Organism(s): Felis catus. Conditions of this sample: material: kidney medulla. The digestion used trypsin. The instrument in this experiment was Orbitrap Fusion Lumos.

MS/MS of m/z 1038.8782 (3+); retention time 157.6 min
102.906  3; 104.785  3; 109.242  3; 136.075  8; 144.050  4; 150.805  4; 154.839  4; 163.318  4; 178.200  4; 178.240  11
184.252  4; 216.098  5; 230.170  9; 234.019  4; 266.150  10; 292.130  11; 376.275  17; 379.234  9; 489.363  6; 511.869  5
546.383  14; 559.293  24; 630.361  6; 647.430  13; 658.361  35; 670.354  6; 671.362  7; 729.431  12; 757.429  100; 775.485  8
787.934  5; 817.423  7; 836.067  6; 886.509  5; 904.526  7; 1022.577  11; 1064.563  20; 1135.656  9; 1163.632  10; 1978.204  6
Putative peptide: (+229.16)-AEEVVPPALYQFSQYVC(+57.02)EQTGLK(+229.16)
Confidence in the match: 99%
Mods: a TMT 6/10/11-plex tag on the N-terminus, carbamidomethylation on C17 and a TMT 6/10/11-plex tag on K23; Elemental formula: C136[13C]8H222N30[15N]2O42S; Precursor mass error: -0.7 ppm; Share of listed intensity explained: 78%; Observed mass: 3113.613 Da
Fragment annotation: 376.275 -> y1, 489.363 -> y2, 546.383 -> y3, 647.430 -> y4, 775.485 -> y5, 904.526 -> y6, 1064.563 -> y7, 1163.632 -> y8, 559.293 -> b3, 658.361 -> b4, 757.429 -> b5, 1022.577 -> b8, 1135.656 -> b9, 729.431 -> a5, 216.098 -> int SQ, 266.150 -> int PPA, 292.130 -> int YQ, 379.234 -> int PPAL, 670.354 -> int PPALYQ, 136.075 -> imm(Y), 230.170 -> cleaved tag